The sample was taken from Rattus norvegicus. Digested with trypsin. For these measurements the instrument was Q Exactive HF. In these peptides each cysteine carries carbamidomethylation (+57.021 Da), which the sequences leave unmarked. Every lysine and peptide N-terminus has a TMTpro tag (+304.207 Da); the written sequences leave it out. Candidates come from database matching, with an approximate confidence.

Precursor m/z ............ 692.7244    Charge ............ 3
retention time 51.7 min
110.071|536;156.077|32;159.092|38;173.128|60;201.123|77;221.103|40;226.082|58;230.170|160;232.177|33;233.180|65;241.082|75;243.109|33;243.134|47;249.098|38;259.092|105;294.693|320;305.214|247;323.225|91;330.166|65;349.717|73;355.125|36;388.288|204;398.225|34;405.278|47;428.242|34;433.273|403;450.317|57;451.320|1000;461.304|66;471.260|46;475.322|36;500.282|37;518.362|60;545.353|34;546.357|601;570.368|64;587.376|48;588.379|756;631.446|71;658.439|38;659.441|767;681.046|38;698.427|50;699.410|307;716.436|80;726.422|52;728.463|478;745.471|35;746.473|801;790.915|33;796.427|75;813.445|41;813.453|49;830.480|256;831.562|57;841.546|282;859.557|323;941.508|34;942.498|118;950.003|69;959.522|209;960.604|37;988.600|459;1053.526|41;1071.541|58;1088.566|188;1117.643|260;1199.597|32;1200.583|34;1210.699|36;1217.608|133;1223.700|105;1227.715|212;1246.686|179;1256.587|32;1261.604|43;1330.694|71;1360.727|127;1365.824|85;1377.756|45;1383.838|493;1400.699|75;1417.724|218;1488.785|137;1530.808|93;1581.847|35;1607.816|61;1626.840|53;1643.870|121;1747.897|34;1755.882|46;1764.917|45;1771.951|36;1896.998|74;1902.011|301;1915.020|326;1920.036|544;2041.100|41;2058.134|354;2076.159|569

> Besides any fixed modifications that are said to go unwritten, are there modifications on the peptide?
No modification to report.

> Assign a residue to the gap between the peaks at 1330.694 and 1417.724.
It works out to 87.030, which fits serine (S) (residue mass 87.032).

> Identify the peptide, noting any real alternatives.
QLISLEEENQHK
Estimated confidence: very high, 99%

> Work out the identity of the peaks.
mz,ion
451.320,y1 +K
588.379,y2 +H
294.693,y2²⁺
716.436,y3 +Q
830.480,y4 +N
959.522,y5 +E
1088.566,y6 +E
1217.608,y7 +E
1330.694,y8 +L
1417.724,y9 +S
1530.808,y10 +I
433.273,b1 +Q
546.357,b2 +L
659.441,b3 +I
746.473,b4 +S
859.557,b5 +L
988.600,b6 +E
1117.643,b7 +E
1246.686,b8 +E
1360.727,b9 +N
1488.785,b10 +Q
570.368,y2-H2O
698.427,y3-H2O
699.410,y3-NH3
813.453,y4-NH3
941.508,y5-H2O
942.498,y5-NH3
471.260,y5-H2O²⁺
1071.541,y6-NH3
1199.597,y7-H2O
1200.583,y7-NH3
1400.699,y9-NH3
813.445,y11-H2O²⁺
728.463,b4-H2O
841.546,b5-H2O
405.278,a1
518.362,a2
631.446,a3
831.562,a5
960.604,a6
2076.159,precursor
173.128,int IS-CO
201.123,int IS
241.082,int EE-H2O
243.109,int NQ
243.134,int LE
259.092,int EE
330.166,int SLE
110.071,immonium H
305.214,tag ion

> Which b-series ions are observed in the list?
b1, b2, b3, b4, b5, b6, b7, b8, b9 and b10.

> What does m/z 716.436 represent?
The signal at m/z 716.436 is annotated y3: the last 3 residues (QHK), charge 1+.

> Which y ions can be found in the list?
y1, y2, y3, y4, y5, y6, y7, y8, y9 and y10.